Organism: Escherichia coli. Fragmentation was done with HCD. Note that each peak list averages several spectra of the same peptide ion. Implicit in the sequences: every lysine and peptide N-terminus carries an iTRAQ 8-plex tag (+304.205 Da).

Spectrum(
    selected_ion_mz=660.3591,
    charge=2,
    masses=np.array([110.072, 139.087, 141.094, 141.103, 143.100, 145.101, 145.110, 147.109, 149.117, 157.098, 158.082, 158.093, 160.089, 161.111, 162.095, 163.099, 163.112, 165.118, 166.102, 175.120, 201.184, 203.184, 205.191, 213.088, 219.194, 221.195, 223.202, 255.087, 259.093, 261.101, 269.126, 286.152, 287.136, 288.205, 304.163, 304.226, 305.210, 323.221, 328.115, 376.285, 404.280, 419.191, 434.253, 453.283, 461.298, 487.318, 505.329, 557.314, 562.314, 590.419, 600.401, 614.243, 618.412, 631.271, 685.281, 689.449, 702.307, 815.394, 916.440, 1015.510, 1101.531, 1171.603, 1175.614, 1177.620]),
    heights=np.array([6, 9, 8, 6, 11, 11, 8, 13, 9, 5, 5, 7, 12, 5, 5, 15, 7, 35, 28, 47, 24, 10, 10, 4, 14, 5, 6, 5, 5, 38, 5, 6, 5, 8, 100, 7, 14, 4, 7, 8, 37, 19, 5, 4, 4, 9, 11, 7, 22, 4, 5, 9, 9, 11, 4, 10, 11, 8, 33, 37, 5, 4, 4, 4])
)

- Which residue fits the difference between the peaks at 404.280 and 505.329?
  The gap comes to 101.049. The residue that fits is threonine (T), residue mass 101.048.

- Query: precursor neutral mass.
  Using (m/z − 1.00728) × 2, the mass is 1318.704 Da.

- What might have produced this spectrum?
  VTIAPDDER (confident)

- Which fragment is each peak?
  158.09 y1-NH3 | 175.12 y1 | 213.09 internal PD | 286.15 y2-H2O | 287.14 y2-NH3 | 304.16 y2 | 305.21 intact tag | 328.12 internal PDD | 376.29 a1 | 404.28 b1 | 419.19 y3 | 487.32 b2-H2O | 505.33 b2 | 590.42 a3 | 600.40 b3-H2O | 614.24 y5-NH3 | 618.41 b3 | 631.27 y5 | 685.28 y6-NH3 | 689.45 b4 | 702.31 y6 | 815.39 y7 | 916.44 y8

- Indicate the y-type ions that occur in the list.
  y1, y2, y3, y5, y6, y7 and y8.

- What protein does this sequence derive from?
  tRNA-modifying protein YgfZ (ygfZ, P0ADE8), residues 107 to 115.